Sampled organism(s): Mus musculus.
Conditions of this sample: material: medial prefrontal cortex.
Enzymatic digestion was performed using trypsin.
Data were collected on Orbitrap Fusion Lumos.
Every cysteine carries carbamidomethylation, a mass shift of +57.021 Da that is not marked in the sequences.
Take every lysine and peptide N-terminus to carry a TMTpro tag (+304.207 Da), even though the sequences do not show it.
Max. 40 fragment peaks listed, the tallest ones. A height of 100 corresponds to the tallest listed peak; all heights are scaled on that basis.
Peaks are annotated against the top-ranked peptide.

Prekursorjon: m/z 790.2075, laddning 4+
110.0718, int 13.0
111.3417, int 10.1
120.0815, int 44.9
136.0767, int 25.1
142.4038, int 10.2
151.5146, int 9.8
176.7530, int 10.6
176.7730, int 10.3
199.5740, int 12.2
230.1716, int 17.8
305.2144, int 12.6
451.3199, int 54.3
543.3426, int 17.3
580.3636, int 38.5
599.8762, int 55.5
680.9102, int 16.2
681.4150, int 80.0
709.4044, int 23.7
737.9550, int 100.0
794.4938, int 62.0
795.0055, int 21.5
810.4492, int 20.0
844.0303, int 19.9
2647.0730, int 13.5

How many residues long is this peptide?
Length: 19 residues.

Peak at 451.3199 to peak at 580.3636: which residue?
Gap: 129.0437 | Match: glutamate (E) | Residue mass: 129.0426

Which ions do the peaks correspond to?
b7^2 (737.96); b6^2 (681.42); b8^2 (794.49); b5^2 (599.88); y1 (451.32); immonium F (120.08); y2 (580.36); immonium Y (136.08); y3 (709.40); y4 (810.45); b9^2 (844.03); b4^2 (543.34); whole tag (305.21)

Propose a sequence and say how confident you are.
YKGQLYLLVTDQGFLTEEK (secure)

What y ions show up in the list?
y1, y2, y3 and y4.

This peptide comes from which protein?
Ubiquitin carboxyl-terminal hydrolase MINDY-2 (Mindy2, Q6PDI6), residues 433 to 451.

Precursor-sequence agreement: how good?
Since the calculated m/z is 790.2046, the error works out to +3.7 ppm.

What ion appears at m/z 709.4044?
m/z 709.4044: y3, the last 3 residues (EEK), charge 1+.